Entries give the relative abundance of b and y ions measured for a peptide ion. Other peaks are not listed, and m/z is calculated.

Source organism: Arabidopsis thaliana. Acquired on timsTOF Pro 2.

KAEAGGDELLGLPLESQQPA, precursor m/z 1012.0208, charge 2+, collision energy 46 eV
* 315.166 | 70 <y3+>
* 869.436 | 56 <y8+>
* 871.416 | 100 <b9+>
* 982.520 | 33 <y9+>
* 984.500 | 19 <b10+>
* 1154.605 | 42 <b12+>
* 1364.742 | 36 <b14+>
* 1623.822 | 58 <y16+>

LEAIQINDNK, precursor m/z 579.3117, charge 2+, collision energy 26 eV
* 243.134 | 45 <b2+>
* 261.156 | 58 <y2+>
* 314.171 | 50 <b3+>
* 376.183 | 54 <y3+>
* 427.255 | 100 <b4+>
* 490.226 | 53 <y4+>
* 555.314 | 30 <b5+>
* 603.310 | 22 <y5+>
* 668.398 | 24 <b6+>
* 731.368 | 89 <y6+>
* 844.452 | 54 <y7+>
* 915.489 | 81 <y8+>
* 1044.532 | 46 <y9+>

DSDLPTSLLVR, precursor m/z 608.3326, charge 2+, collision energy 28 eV
* 318.093 | 79 <b3+>
* 387.271 | 60 <y3+>
* 431.177 | 100 <b4+>
* 587.388 | 62 <y5+>
* 688.435 | 52 <y6+>
* 785.488 | 90 <y7+>
* 829.394 | 40 <b8+>
* 898.572 | 59 <y8+>